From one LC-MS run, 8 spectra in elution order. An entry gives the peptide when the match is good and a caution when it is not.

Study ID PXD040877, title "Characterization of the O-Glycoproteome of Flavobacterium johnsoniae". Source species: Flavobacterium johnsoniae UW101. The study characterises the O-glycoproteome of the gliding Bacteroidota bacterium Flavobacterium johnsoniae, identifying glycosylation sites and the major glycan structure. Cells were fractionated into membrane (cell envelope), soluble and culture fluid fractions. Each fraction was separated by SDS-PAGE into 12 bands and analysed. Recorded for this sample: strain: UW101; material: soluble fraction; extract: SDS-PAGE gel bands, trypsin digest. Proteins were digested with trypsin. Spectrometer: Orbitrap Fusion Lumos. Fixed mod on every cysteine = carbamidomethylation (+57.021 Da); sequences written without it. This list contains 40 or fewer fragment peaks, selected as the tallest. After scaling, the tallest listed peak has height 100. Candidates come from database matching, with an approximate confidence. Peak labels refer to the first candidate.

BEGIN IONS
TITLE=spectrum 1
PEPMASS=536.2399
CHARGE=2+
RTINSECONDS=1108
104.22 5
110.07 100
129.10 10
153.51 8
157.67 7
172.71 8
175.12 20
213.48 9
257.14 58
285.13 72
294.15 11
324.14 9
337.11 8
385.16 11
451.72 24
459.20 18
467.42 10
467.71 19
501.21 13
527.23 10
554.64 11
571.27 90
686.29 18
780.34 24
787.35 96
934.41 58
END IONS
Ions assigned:
m/z 110.07: immonium H
m/z 787.35: y6
m/z 571.27: y4
m/z 285.13: b2
m/z 934.41: y7
m/z 257.14: a2
m/z 175.12: y1
m/z 467.71: y7^2
m/z 686.29: y5
m/z 501.21: b4
m/z 385.16: b6^2
m/z 527.23: parent-H2O^2
Peptide: HFTDHMQR
P(correct): 99%

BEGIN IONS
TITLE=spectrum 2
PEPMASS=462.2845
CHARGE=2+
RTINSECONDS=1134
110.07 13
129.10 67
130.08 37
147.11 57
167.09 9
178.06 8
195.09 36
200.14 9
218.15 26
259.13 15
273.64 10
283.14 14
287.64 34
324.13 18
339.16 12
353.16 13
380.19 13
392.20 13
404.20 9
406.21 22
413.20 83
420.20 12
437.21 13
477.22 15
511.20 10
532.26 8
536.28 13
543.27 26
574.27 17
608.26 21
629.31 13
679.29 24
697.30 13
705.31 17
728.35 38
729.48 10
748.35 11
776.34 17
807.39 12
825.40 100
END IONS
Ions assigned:
m/z 129.10: y1-H2O
m/z 147.11: y1
m/z 130.08: y1-NH3
m/z 195.09: b2
m/z 324.13: b3
m/z 110.07: immonium H
m/z 380.19: int HEI
m/z 536.28: b5
m/z 437.21: b4
m/z 729.48: y6
m/z 167.09: a2
Peptide: GHEIVLKK
P(correct): 99%

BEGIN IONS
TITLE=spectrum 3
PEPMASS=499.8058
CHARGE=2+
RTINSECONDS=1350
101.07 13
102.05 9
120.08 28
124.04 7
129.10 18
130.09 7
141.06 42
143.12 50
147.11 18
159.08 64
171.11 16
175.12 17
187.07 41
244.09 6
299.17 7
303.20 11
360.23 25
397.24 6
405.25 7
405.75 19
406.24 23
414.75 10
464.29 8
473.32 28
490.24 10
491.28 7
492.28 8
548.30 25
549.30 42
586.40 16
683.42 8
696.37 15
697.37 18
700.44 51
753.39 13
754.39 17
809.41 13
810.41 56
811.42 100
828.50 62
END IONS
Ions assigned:
m/z 828.50: y7
m/z 700.44: y6
m/z 143.12: a2
m/z 473.32: y4
m/z 360.23: y3
m/z 406.24: y7-NH3^2
m/z 175.12: y1
m/z 586.40: y5
m/z 171.11: b2
m/z 101.07: immonium Q
m/z 414.75: y7^2
m/z 683.42: y6-NH3
m/z 464.29: y8^2
m/z 299.17: b3
Peptide: AVQNLIGKR
P(correct): 99%
Looks chimeric with: GEGGFGSTGVK [z=2] - y1 147.11, b2 187.07, b3 244.09, y3 303.20, y5 491.28, y6 548.30, y9 809.41

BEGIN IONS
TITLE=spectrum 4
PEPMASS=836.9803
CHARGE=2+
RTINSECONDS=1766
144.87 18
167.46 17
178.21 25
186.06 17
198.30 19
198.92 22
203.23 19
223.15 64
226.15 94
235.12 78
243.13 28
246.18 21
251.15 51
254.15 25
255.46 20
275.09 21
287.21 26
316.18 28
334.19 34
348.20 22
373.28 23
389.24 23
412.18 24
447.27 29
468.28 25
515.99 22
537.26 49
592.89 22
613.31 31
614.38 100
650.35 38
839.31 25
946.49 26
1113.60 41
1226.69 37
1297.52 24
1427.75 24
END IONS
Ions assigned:
m/z 614.38: y5
m/z 1113.60: y9
m/z 1226.69: y10
m/z 334.19: b3
m/z 447.27: b4
m/z 316.18: b3-H2O
m/z 946.49: b8
m/z 468.28: int PKIE
m/z 389.24: y3
m/z 348.20: int PHI
Peptide: VPHIIEEQIPKIEK
P(correct): 90%

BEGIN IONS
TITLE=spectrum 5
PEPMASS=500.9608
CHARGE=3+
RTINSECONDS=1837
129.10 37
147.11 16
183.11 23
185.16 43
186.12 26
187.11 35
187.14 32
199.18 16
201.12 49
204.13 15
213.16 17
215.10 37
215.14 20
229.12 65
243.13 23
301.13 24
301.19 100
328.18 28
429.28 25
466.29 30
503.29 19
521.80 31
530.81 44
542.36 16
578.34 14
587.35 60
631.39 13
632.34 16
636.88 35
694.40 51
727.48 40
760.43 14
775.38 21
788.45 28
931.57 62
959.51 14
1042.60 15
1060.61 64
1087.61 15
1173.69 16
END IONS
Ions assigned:
m/z 301.19: y3
m/z 229.12: b2
m/z 1060.61: y10
m/z 931.57: y9
m/z 587.35: y11^2
m/z 694.40: y13^2
m/z 201.12: a2
m/z 530.81: y10^2
m/z 185.16: int VI-CO
m/z 727.48: y7
m/z 215.10: int DV
m/z 129.10: y1-H2O
m/z 636.88: y12^2
m/z 187.11: y2-NH3
m/z 521.80: y10-H2O^2
m/z 466.29: y9^2
m/z 328.18: b3
m/z 186.12: y2-H2O
m/z 429.28: y4
m/z 243.13: int IE
m/z 215.14: int IE-CO
m/z 213.16: int VI
m/z 147.11: y1
m/z 1173.69: y11
m/z 542.36: y5
m/z 204.13: y2
m/z 1042.60: y10-H2O
m/z 578.34: y11-H2O^2
m/z 959.51: b9
Peptide: IDVIEGFGKLKPGK
P(correct): 99%

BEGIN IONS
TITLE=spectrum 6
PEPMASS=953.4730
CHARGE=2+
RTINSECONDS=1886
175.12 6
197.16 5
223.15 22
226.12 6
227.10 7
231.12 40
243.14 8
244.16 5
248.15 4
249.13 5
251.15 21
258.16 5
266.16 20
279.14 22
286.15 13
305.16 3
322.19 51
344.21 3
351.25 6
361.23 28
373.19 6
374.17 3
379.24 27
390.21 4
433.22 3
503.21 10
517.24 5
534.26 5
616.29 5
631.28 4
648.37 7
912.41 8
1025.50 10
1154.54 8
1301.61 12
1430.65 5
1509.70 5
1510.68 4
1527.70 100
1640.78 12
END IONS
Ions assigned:
m/z 1527.70: y12
m/z 322.19: y2
m/z 361.23: b3-H2O
m/z 379.24: b3
m/z 223.15: int HI-CO
m/z 251.15: int HI
m/z 266.16: b2
m/z 1640.78: y13
m/z 1301.61: y10
m/z 503.21: int PEFE
m/z 1025.50: y8
m/z 912.41: y7
m/z 1154.54: y9
m/z 227.10: int PE
m/z 175.12: y1
m/z 351.25: a3
m/z 1509.70: y12-H2O
m/z 1430.65: y11
m/z 616.29: int PEFEI
m/z 249.13: b2-NH3
m/z 534.26: y4
m/z 517.24: y4-NH3
m/z 248.15: b2-H2O
m/z 631.28: y5-NH3
m/z 1510.68: y12-NH3
m/z 374.17: int PEF
m/z 305.16: y2-NH3
Peptide: KHIPEFEITYNPDFR
P(correct): 99%

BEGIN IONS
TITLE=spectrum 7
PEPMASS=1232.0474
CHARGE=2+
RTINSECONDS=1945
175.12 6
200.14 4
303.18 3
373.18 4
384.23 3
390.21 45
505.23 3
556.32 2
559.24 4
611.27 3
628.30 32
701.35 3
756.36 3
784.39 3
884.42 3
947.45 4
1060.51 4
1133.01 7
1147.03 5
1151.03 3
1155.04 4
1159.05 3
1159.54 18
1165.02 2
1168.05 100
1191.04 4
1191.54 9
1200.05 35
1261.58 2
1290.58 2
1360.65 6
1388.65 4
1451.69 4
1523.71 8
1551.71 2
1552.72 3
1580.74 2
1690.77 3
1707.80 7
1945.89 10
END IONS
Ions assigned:
m/z 390.21: y4
m/z 1200.05: parent-CH4SO^2
m/z 628.30: b5
m/z 1523.71: a13
m/z 175.12: y1
m/z 1360.65: a12
m/z 1388.65: b12
m/z 373.18: y4-NH3
m/z 200.14: a2
m/z 701.35: y7-CH4SO
m/z 611.27: b5-NH3
m/z 303.18: y3
m/z 505.23: y5
m/z 384.23: b3
m/z 756.36: b6
m/z 1552.72: b13 isotope
m/z 884.42: b7
m/z 1551.71: b13
Peptide: NIREDQQGFNSVYM[Oxidation]M[Oxidation]LDSGAR
P(correct): 99%

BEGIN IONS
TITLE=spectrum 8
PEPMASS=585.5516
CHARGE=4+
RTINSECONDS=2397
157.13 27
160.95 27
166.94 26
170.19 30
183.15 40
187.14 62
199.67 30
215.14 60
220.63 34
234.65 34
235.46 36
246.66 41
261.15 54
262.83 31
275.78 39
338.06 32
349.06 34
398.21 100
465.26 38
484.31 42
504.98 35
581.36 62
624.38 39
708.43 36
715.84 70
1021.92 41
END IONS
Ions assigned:
m/z 398.21: y4
m/z 581.36: int PIEKI
m/z 187.14: a2
m/z 215.14: b2
m/z 261.15: y3
m/z 484.31: int IEKI
m/z 624.38: y6
Peptide: ITDPIEKIPEEAM[Oxidation]TMILHGGK
P(correct): 35%
Close rivals: ITDPIEKIPEEAMTM[Oxidation]ILHGGK, probability 25%
The fragments leave the site open.